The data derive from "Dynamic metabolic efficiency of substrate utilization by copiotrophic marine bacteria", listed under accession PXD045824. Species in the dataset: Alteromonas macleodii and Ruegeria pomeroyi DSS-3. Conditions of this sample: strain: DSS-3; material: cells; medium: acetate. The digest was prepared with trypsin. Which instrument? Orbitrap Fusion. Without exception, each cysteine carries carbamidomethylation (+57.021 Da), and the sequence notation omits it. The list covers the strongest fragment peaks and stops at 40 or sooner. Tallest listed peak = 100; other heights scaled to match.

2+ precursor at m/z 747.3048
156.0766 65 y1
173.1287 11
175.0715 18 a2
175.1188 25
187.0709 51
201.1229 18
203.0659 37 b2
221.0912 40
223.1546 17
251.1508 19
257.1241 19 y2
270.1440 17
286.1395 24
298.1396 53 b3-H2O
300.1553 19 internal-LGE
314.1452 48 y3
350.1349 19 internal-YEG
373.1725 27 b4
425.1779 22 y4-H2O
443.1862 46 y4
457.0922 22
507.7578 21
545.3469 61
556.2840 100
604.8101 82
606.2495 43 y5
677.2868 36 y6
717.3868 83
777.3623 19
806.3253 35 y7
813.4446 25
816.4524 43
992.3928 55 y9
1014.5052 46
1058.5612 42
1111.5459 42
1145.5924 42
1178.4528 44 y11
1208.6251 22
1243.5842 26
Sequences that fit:
1. DSLGEGEEAYEGTH: confident
Formula: C61H88N16O28; Calculated monoisotopic mass: 1492.5954 Da; Intensity explained: 39%; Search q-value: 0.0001; Source protein: TRAP transporter small permease protein (SPO2572, Q5LQC0); Taxon: Ruegeria pomeroyi; Neutral mass: 1492.595 Da; Residues whose order the peaks leave open: D1-S2, G6-E7